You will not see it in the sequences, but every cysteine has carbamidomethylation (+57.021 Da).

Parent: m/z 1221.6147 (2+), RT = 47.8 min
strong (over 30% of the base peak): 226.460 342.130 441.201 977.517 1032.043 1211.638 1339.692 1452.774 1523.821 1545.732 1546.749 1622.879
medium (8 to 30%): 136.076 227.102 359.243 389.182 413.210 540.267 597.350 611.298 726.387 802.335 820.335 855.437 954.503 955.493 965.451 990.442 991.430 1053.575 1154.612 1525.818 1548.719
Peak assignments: 359.243 y3 +LAR, 597.350 y5 +HT, 726.387 y6 +E, 855.437 y7 +E, 954.503 y8 +V, 1053.575 y9 +V, 1154.612 y10 +T, 1211.638 y11 +G, 1339.692 y12 +Q, 1452.774 y13 +L, 1523.821 y14 +A, 1622.879 y15 +V, 1032.043 y19++, 820.335 b7, 990.442 b9 +VA, 802.335 b7-H2O, 227.102 internal PE, 342.130 internal PED, 441.201 internal PEDV, 540.267 internal PEDVV, 136.076 Imm-Y
Top candidate: DYTPEDVVALQGTVVEEHTLAR
Match probability: 0.99
Other contenders: none found
Elemental formula: C106H168N28O38; Calculated monoisotopic mass: 2441.2074 Da; Mass error: +3.0 ppm; Share of listed intensity explained: 68%; Bond coverage: 13 of 21; Residues whose order the peaks leave open: D1-T3, P4-V7, H18-T19, L20-R22

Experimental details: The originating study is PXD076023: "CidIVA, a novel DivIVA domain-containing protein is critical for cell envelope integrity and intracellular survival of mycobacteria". Experimental condition: organism: Mycobacterium smegmatis; material: cell lysate immunoprecipitate; treatment: anti-FLAG pull-down; time: 12 h growth. Proteolytic enzyme: trypsin. The fragmentation method was HCD, and the measurements were made on orbitrap.